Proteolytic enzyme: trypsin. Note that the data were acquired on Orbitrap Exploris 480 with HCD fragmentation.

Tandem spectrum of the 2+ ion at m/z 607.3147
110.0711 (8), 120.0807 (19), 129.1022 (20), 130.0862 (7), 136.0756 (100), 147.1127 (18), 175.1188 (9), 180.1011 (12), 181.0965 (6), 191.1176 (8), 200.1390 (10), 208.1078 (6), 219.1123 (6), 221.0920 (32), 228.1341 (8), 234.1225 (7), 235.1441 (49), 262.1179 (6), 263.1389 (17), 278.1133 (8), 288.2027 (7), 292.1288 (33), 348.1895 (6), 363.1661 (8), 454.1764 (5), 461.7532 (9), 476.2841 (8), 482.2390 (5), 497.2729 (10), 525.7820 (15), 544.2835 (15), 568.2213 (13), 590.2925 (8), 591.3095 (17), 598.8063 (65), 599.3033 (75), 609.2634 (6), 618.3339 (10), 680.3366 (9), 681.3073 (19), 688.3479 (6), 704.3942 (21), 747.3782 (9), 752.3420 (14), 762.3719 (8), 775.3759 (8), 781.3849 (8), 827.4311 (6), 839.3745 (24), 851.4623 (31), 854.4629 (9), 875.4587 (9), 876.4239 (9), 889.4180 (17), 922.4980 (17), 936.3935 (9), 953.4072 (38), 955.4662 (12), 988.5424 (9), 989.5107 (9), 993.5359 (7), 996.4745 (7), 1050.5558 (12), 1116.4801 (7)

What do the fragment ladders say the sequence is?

Precursor record: m/z 607.3147 | charge 2+ | neutral mass 1212.615 Da.

The y-ion series, read from the C-terminus, with a start of 19.018 (water plus a proton):
y1 147.1127: +128.0949 = K
y3 348.1895: +201.0768 = a gap, perhaps N + S
y4 476.2841: +128.0946 = K
y5 591.3095: +115.0254 = D
y6 704.3942: +113.0847 = L/I
y7 851.4623: +147.0681 = F
y8 922.4980: +71.0357 = A
y9 993.5359: +71.0379 = A
y10 1050.5558: +57.0199 = G
How far from the last y ion to MH+? 163.07 = Y

b ions: N-terminus first, starting mass one proton (1.007):
b2 221.0920: +220.0847 = a gap, perhaps G + Y
b3 292.1288: +71.0368 = A
b4 363.1661: +71.0373 = A

So far the sequence reads YGAAFLDK(201.0768 Da)K, with masses in place of the unread parts. L stands for leucine or isoleucine, which have the same mass.

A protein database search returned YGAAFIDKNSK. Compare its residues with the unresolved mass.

201.0768 Da is NS, whose residues add up to 201.075.
The peptide's calculated mass is 1212.614 Da.

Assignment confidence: 0.99
Peaks accounted for:
136.0756	Y immonium
599.3033	p-NH3++ M+1
598.8063	p-NH3++
292.1288	b3+
221.0920	b2+
851.4623	y7+
704.3942	y6+
129.1022	y1-H2O+
120.0807	F immonium
147.1127	y1+
591.3095	y5+
922.4980	y8+
525.7820	y10++
1050.5558	y10+
497.2729	y9++
461.7532	y8++
476.2841	y4+
363.1661	b4+
191.1176	internal AF-CO
130.0862	y1-NH3+
993.5359	y9+
219.1123	internal AF
348.1895	y3+
Another precursor seems to contribute: VYNSALNM[Oxidation]C[Carbamidomethyl]K, 2+, precursor 608.28. Ions: b2+ 263.1389, y3+ 454.1764, y4+ 568.2213, y5+ 681.3073, y6+ 752.3420, y7+ 839.3745, y9+ 1116.4801